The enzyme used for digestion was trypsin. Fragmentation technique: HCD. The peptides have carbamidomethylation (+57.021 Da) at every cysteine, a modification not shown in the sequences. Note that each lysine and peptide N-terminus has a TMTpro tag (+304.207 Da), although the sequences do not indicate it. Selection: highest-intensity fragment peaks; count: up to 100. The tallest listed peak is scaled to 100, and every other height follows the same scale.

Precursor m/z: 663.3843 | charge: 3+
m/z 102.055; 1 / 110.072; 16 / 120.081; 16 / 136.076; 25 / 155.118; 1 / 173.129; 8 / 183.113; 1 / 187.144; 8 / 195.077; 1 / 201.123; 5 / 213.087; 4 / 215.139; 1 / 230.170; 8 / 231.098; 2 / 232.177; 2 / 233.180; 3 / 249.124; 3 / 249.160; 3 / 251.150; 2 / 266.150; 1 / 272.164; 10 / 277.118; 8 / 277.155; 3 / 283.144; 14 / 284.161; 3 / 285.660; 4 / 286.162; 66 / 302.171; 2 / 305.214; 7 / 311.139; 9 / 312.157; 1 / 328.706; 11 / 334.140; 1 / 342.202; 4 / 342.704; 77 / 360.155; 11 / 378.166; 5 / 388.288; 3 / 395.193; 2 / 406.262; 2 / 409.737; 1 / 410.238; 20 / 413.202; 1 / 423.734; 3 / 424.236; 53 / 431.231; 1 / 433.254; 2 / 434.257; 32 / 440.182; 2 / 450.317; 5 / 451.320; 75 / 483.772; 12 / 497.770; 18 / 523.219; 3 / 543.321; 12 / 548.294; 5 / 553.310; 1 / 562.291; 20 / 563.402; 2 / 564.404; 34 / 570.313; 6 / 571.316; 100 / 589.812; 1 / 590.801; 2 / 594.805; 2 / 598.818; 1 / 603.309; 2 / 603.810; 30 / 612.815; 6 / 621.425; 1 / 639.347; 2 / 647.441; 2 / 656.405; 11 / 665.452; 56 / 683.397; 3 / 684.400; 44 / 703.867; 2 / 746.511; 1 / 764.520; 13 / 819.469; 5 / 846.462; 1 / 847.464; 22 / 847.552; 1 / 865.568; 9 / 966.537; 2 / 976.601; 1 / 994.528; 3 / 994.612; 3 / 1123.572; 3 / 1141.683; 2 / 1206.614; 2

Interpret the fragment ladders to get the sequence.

The precursor appears at m/z 663.3843 with charge 3+; its neutral mass is 1987.131 Da.

We read the y series from the C-terminus, starting from water plus a proton (19.018):
y1 451.320: +432.302 = K(+304.21)
y2 564.404: +113.084 = L/I
y3 665.452: +101.048 = T
y4 764.520: +99.068 = V
y5 865.568: +101.048 = T
y6 994.612: +129.044 = E
y7 1141.683: +147.071 = F
Going from the last y ion to the whole peptide (MH+): 846.46 = a stretch that the mass alone does not identify

The b series goes from the N-terminus, and its starting value is a proton (1.007):
b1 434.257: +433.250 = E with the terminal +304.21
b2 571.316: +137.059 = H
b3 684.400: +113.084 = L/I
b4 847.464: +163.064 = Y
b5 994.528: +147.064 = F
b6 1123.572: +129.044 = E

Result: EHLYFETVTIK, 1987.128 Da (calculated). The ladders do not distinguish L from I.

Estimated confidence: very high
Matched peaks: 571.32 = b2; 342.70 = b3^2+; 451.32 = y1; 286.16 = b2^2+; 665.45 = y3; 424.24 = b4^2+; 684.40 = b3; 564.40 = y2; 434.26 = b1; 603.81 = b7-18^2+; 136.08 = immonium Y; 847.46 = b4; 562.29 = b6^2+; 497.77 = b5^2+; 120.08 = immonium F; 110.07 = immonium H; 283.14 = int YF-28; 764.52 = y4; 543.32 = a2; 360.16 = int FET-18; 656.41 = a3; 311.14 = int YF; 865.57 = y5; 277.12 = int FE; 173.13 = int TV-28; 187.14 = int TI-28; 305.21 = cleaved tag; 612.82 = b7^2+; 378.17 = int FET; 819.47 = a4; 201.12 = int TV; 213.09 = int ET-18; 277.16 = b2-18^2+; 284.16 = int TVT-18; 994.53 = b5; 249.12 = int FE-28; 994.61 = y6; 1123.57 = b6; 406.26 = a1; 440.18 = int YFE; 647.44 = y3-18; 231.10 = int ET; 703.87 = b9-18^2+; 302.17 = int TVT; 966.54 = a5; 251.15 = int HL; 1206.61 = b7-18; 1141.68 = y7; 183.11 = int TV-18; 746.51 = y4-18; 847.55 = y5-18; 976.60 = y6-18; 215.14 = int TI; 553.31 = b2-18; 102.06 = immonium E